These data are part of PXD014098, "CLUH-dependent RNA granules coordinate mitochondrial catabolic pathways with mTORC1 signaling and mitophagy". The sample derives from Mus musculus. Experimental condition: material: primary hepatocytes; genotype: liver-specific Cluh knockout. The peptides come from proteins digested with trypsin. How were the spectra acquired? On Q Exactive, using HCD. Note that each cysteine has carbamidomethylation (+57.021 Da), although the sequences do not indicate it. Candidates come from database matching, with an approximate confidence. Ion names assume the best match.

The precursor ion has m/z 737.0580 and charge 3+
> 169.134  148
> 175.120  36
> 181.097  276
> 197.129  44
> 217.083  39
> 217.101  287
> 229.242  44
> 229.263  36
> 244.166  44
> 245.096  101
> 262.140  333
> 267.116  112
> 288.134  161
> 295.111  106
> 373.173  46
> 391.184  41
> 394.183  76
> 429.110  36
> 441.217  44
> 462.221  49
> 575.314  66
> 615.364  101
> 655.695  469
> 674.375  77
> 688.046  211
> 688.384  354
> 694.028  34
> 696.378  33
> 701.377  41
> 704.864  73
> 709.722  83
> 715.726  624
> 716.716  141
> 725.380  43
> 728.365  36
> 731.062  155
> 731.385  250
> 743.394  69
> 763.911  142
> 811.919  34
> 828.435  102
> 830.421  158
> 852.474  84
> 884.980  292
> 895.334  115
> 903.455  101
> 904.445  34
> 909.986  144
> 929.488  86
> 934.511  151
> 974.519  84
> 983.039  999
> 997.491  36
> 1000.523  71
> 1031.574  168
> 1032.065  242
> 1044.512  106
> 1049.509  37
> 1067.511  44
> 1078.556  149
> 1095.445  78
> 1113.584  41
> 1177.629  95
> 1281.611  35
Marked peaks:
262.14 → y2 +DK
391.18 → y3 +E
462.22 → y4 +A
575.31 → y5 +L
674.38 → y6 +V
903.46 → y8 +ND
1113.58 → y10 +PI
763.91 → y13^2 +ERK
828.44 → y14^2 +E
884.98 → y15^2 +L
934.51 → y16^2 +V
983.04 → y17^2 +P
655.70 → y17^3
1031.57 → y18^2 +P
688.05 → y18^3
245.10 → b2 +M[Oxidation]P
441.22 → b4 +PV
909.99 → b16^2
974.52 → b17^2 +E
373.17 → y3-H2O
181.10 → b2-CH4SO
217.10 → a2
715.73 → p-CH4SO^3
731.06 → p-H2O^3
731.39 → p-NH3^3
169.13 → internal-PV-CO
197.13 → internal-PV
688.38 → y18^3 13C
Sequence: M[Oxidation]PPVLEERKPINDVLAEDK - almost certain
Mods: oxidation on M1
Molecular formula: C96H161N25O32S
Theoretical neutral mass: 2208.1460 Da
Error: +2.8 ppm
Share of listed intensity explained: 68%
Cleavages seen: 13 of 18
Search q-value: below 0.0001
Species: Mus musculus
Measured neutral mass: 2208.152 Da
Order not fixed by the main ion series: E7-K9, P10-I11, N12-D13, D18-K19